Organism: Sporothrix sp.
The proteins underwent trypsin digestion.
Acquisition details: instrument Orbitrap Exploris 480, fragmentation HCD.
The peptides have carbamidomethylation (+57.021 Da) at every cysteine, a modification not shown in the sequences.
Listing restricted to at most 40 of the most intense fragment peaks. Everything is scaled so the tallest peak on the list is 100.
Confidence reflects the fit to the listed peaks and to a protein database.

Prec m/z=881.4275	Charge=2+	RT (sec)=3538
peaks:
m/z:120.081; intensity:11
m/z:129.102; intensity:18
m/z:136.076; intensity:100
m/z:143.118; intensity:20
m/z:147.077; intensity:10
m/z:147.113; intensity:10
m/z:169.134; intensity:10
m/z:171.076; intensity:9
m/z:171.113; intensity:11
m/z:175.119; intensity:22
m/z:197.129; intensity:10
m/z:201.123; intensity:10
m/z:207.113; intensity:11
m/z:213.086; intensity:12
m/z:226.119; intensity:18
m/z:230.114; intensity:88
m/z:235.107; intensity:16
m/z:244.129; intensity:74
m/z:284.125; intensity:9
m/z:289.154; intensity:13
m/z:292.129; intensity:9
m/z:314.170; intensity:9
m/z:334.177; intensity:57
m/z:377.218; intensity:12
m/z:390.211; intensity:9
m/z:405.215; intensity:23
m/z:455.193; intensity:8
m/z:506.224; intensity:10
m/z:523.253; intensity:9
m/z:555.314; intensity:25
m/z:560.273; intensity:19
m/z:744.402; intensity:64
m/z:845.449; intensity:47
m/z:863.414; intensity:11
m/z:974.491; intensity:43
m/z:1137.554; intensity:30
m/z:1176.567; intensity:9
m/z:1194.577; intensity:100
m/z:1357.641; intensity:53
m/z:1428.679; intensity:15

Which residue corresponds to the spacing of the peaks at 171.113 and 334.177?
Gap: 163.064 | Match: tyrosine (Y) | Residue mass: 163.063

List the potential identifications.
GIYAYGYETPSAVQSR [0.99]

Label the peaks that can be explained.
1194.577 y11; 136.076 immonium Y; 744.402 y7; 334.177 b3; 1357.641 y12; 845.449 y8; 974.491 y9; 1137.554 y10; 405.215 b4; 175.119 y1; 143.118 a2; 560.273 y10-18^2; 235.107 internal YA; 1428.679 y13; 377.218 a4; 207.113 internal YA-28; 171.113 b2; 292.129 internal AYG; 390.211 y3; 1176.567 y11-18; 455.193 internal YAYG

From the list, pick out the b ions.
b2, b3 and b4.

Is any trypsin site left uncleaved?
None.

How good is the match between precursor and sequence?
Since the calculated m/z is 881.4258, the error works out to +2.0 ppm.

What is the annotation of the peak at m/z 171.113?
The peak at m/z 171.113 is the ion b2, which here means the first 2 residues (GI), charge 1+.